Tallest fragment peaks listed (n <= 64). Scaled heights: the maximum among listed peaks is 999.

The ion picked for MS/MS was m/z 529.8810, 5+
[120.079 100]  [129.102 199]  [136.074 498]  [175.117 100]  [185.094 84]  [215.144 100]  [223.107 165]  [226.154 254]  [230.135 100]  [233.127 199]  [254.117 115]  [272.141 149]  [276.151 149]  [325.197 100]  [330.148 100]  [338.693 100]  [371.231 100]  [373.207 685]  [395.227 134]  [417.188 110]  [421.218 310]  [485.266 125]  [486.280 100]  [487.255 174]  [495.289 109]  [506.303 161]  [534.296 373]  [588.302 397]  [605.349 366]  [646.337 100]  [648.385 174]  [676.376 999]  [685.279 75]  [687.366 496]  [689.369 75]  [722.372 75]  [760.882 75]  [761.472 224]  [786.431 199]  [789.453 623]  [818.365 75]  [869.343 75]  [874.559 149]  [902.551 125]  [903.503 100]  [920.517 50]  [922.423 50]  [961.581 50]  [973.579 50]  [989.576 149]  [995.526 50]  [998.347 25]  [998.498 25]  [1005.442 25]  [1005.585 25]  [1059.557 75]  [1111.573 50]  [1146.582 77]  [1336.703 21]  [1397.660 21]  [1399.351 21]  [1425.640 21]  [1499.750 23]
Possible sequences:
#1 RYTIAALLSPYSYSTTAVVTNPKE, very strong
Monoisotopic mass: 2644.3748 Da
Error: -2.3 ppm
Cleavages seen: 16 of 23
From protein: Transthyretin (TTR, P02766)
Neutral mass: 2644.369 Da
Marked peaks:
  136.07 immonium Y
  226.15 int. PK
  276.15 y2
  338.69 b6++
  373.21 y3
  395.23 b7++
  421.22 b3
  486.28 b9-H2O++
  487.26 y4
  495.29 b9++
  534.30 b4
  588.30 y5
  605.35 b5
  646.34 y12-H2O++
  648.39 a6
  676.38 b6
  687.37 y6
  786.43 y7
  789.45 b7
  902.55 b8
  961.58 a9
  989.58 b9
  1059.56 y10
  1146.58 y11
  1336.70 b12

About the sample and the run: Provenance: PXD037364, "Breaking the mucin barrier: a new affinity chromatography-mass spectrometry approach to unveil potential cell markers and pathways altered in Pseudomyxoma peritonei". Species in the dataset: Homo sapiens and Trypanosoma cruzi cruzi. Proteolysis: trypsin. Note that the instrument was TripleTOF 6600.